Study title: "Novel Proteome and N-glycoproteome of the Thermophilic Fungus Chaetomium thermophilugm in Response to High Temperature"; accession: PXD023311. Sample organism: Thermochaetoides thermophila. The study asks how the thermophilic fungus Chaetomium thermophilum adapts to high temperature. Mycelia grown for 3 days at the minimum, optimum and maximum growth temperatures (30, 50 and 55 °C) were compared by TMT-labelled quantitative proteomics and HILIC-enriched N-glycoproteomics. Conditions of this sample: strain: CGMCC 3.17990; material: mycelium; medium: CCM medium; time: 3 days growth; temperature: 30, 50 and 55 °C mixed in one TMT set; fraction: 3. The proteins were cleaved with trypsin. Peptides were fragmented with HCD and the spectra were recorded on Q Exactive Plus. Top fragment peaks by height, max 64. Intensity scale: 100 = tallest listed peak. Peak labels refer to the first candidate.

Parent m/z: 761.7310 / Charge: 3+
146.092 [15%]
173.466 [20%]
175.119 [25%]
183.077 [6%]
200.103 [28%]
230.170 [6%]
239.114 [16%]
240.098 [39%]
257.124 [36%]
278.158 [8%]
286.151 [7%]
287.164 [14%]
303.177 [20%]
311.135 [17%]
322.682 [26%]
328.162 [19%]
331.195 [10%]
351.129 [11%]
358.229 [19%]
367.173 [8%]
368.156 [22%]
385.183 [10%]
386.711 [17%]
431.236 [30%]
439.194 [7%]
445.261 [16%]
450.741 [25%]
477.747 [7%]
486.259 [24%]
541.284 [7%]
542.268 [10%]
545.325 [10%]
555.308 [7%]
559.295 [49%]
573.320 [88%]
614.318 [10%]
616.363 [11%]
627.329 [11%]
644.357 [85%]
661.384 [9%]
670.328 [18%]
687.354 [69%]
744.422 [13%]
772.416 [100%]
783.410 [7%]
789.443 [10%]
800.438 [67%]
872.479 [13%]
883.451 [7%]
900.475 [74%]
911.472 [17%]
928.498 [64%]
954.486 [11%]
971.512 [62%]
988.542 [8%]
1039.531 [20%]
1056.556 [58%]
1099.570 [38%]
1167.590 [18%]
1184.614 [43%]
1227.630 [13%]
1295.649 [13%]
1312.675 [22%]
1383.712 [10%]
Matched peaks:
y1+ +R 175.119
y2+ +Q 303.177
y3+ +Q 431.236
y4+ +Q 559.295
y5+ +Q 687.354
y6+ +L 800.438
y7+ +Q 928.498
y8+ +Q 1056.556
y9+ +Q 1184.614
y10+ +Q 1312.675
y11+ +A 1383.712
b1+ +(+229.16)-Q 358.229
b2+ +S 445.261
b3+ +Q 573.320
b4+ +A 644.357
b5+ +Q 772.416
b6+ +Q 900.475
b7+ +A 971.512
b8+ +Q 1099.570
b9+ +Q 1227.630
y2-NH3+ 286.151
y4-H2O+ 541.284
y4-NH3+ 542.268
y5-NH3+ 670.328
y6-NH3+ 783.410
y7-NH3+ 911.472
y8-NH3+ 1039.531
y9-NH3+ 1167.590
y10-NH3+ 1295.649
b3-H2O+ 555.308
b4-NH3+ 627.329
b6-NH3+ 883.451
b7-NH3+ 954.486
a3+ 545.325
a4+ 616.363
a5+ 744.422
a6+ 872.479
int QA 200.103
int QQ 257.124
int QAQ 328.162
int QQQ 385.183
whole tag 230.170
Candidate sequences:
1) (+229.16)-QSQAQQAQQQQLQQQQR: 99%
Modified residues: a TMT 6/10/11-plex tag on the N-terminus | Monoisotopic mass: 2282.1679 Da | Share of listed intensity explained: 79% | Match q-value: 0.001 | Protein: Transcription factor BYE1 (CTHT_0064100, G0SEK8) | Residues: 879-895 | Organism: Chaetomium thermophilum | Order not shown by the fragments: none